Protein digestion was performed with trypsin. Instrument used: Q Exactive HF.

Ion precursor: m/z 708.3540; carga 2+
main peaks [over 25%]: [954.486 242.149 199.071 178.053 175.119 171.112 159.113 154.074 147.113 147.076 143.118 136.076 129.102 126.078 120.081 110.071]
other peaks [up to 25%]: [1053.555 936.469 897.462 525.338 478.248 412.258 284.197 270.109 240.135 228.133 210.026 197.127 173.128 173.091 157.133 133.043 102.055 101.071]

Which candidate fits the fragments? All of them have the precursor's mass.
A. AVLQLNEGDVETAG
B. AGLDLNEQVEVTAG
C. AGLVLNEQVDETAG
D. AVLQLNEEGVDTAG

The answer is D, AVLQLNEEGVDTAG.

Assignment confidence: 99%
Peak labels:
171.112,b2
954.486,b9
143.118,a2
147.076,y2
412.258,b4
101.071,immonium Q
897.462,b8
284.197,b3
102.055,immonium E
1053.555,b10
936.469,b9-18
525.338,b5